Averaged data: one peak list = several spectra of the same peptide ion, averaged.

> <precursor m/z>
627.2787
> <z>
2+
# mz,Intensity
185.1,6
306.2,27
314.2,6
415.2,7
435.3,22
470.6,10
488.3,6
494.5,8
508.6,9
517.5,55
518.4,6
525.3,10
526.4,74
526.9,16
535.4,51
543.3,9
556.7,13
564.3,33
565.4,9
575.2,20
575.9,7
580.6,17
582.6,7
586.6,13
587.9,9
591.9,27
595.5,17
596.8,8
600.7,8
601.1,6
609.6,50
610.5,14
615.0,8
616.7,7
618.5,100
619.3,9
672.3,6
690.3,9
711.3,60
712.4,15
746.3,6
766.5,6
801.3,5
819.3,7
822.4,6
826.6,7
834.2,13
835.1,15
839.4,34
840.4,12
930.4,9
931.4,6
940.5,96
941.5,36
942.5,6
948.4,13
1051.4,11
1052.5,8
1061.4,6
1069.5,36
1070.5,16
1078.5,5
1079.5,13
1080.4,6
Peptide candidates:
  ALETQM[Oxidation]EEMR | confident
Modifications: oxidation on M6 | Elemental formula: C49H84N14O20S2 | Protein match: Myosin-11 (Fragments) (Myh11, Q63862) | Protein positions: 891-900 | Organism: Rattus norvegicus | Order not shown by the fragments: none
Peak labels: {"b2": 185.1, "y2": 306.2, "b3": 314.2, "b4": 415.2, "y3": 435.3, "b5-H2O": 525.3, "y8-H2O^2 or b5-NH3": 526.4, "y8^2": 535.4, "b5": 543.3, "y4": 564.3, "y4 13C": 565.4, "y9^2": 591.9, "p-H2O^2": 618.5, "b6-H2O": 672.3, "b6": 690.3, "y5": 711.3, "y5 13C": 712.4, "b7": 819.3, "y6-NH3": 822.4, "y6": 839.4, "y6 13C": 840.4, "b8-H2O": 930.4, "y7": 940.5, "y7 13C": 941.5, "b8": 948.4, "y8-H2O or a9": 1051.4, "b9-H2O": 1061.4, "y8": 1069.5, "y8 13C": 1070.5, "b9": 1079.5, "b9 13C": 1080.4}

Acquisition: This sample is of Rattus norvegicus origin. Tandem mass spectra were obtained by CID. Fragment masses are of low resolution, good to about 0.5 m/z.